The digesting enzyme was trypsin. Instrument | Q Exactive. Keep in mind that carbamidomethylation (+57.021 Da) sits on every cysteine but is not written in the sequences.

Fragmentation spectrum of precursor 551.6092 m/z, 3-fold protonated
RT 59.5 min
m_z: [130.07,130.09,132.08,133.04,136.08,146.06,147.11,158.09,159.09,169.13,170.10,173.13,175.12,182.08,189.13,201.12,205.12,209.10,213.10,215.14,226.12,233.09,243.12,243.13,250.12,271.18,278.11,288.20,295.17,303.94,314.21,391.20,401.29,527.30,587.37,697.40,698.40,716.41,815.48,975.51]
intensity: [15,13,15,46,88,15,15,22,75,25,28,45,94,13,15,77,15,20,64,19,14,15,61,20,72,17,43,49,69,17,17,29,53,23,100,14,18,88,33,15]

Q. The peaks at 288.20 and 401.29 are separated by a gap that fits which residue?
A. The distance between the peaks is 113.09, which fits the residue mass of leucine or isoleucine (L/I), 113.08.

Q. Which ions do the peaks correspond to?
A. 133.04: Imm-C(cam), 136.08: Imm-Y, 158.09: y1-NH3, 159.09: Imm-W, 175.12: y1, 215.14: int LE-CO, 243.13: int LE, 250.12: a2, 271.18: y2-NH3, 278.11: b2, 288.20: y2, 391.20: b3, 401.29: y3, 587.37: y4, 698.40: y5-H2O, 716.41: y5, 815.48: y6, 975.51: y7

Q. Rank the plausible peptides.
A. NYLEGTCVEWLLR - 99%

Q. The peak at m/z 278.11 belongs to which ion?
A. m/z 278.11 is labelled b2, which refers to the first 2 residues (NY), charge 1+.

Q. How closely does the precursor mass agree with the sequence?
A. m/z calculated: 551.6082. Resulting error: +1.8 ppm.